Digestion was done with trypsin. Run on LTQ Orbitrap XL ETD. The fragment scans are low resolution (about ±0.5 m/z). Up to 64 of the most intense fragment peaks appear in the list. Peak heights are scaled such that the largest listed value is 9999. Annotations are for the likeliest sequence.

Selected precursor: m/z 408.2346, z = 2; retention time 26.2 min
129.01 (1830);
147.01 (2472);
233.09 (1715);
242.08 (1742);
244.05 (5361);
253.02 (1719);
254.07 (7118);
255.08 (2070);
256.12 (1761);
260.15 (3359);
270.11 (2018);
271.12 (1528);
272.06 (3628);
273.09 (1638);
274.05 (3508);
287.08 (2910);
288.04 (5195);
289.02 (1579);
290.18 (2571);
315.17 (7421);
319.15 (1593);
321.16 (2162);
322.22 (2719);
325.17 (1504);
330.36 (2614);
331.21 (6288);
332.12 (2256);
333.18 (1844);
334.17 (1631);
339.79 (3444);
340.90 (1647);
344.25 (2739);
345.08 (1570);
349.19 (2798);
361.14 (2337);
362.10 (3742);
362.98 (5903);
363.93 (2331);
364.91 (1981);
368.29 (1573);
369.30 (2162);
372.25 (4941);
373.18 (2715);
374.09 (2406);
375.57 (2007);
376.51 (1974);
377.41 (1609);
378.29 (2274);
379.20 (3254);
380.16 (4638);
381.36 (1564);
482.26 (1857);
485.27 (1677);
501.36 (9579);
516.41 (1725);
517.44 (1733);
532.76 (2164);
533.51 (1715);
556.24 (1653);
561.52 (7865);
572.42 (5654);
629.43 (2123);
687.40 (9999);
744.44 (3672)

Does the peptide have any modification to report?
Modifications to report: none.

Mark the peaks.
129.01 is b2; 147.01 is y1; 244.05 is b3; 260.15 is y2; 315.17 is b4; 331.21 is y3; 344.25 is y7++; 485.27 is b6; 501.36 is y5; 556.24 is b7; 572.42 is y6; 687.40 is y7; 744.44 is y8

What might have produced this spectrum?
AGDAVAALK, secure

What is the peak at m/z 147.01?
What appears at m/z 147.01 is y1, namely the last residue (K), charge 1+.